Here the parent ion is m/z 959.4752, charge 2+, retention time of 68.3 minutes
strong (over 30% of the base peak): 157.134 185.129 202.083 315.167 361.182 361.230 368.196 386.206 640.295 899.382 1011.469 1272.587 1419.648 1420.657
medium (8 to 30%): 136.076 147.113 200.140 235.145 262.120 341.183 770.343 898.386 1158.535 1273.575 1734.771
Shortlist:
1. AISNIFNFIEENESYK [99%]
Calculated monoisotopic mass: 1916.9156 Da; Mass error: +10.5 ppm; Explained intensity: 67%; Bonds covered: 9 of 15; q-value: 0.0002; Precursor neutral mass: 1916.936 Da; Order not fixed by the main ion series: A1-I2, S3-N4, N12-Y15
Peak labels:
| m/z | ion |
|---|---|
| 147.113 | y1 |
| 640.295 | y5 |
| 898.386 | y7 |
| 1011.469 | y8 |
| 1158.535 | y9 |
| 1272.587 | y10 |
| 1419.648 | y11 |
| 185.129 | b2 |
| 386.206 | b4 |
| 368.196 | b4-H2O |
| 157.134 | a2 |
| 202.083 | internal SN |
| 262.120 | internal FN |
| 315.167 | internal ISN |
| 136.076 | immonium Y |
| 1420.657 | y11+i |

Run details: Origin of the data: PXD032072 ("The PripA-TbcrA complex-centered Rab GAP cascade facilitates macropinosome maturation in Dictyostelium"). The sample is from Dictyostelium discoideum. Enzymatic digestion was performed using trypsin. Acquisition: HCD on Q Exactive.